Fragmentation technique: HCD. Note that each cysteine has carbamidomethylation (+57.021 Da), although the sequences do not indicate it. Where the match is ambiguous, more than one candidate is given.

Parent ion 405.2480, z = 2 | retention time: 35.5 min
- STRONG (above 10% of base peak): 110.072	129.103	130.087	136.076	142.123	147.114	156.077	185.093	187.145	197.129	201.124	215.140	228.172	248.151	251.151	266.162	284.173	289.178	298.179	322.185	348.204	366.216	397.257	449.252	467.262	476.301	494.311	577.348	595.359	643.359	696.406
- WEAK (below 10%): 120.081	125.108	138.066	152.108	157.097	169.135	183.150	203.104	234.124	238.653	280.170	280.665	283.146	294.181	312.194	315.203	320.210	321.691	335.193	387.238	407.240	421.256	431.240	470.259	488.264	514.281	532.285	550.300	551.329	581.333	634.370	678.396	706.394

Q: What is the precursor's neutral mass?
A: 808.481 Da, the result of (m/z minus 1.00728) times 2.

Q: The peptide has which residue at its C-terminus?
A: K, that is, lysine.

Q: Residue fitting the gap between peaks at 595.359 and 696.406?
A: A difference of 101.047 is observed; it matches threonine (T), residue mass 101.048.

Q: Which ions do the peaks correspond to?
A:
110.07,imm. H
129.10,y1-H2O+
130.09,y1-NH3+
147.11,y1+
185.09,internal TT-H2O
187.15,a2+
197.13,b2-H2O+
203.10,internal TT
215.14,b2+
251.15,internal LH
266.16,y2-H2O+
284.17,y2+
289.18,y5-H2O++
294.18,internal TPL-H2O
298.18,y5++
312.19,internal TPL
348.20,internal PLH
397.26,y3+
449.25,internal TPLH
476.30,y4-H2O+
494.31,y4+
577.35,y5-H2O+
595.36,y5+
678.40,y6-H2O+
696.41,y6+

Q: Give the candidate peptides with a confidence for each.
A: ITTPLHK (confident)

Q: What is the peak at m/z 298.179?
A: That's y5++ at m/z 298.179, in other words the last 5 residues (TPLHK), charge 2+.

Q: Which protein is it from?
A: Myb-related protein A (MYBL1, P10243), residues 520 to 526.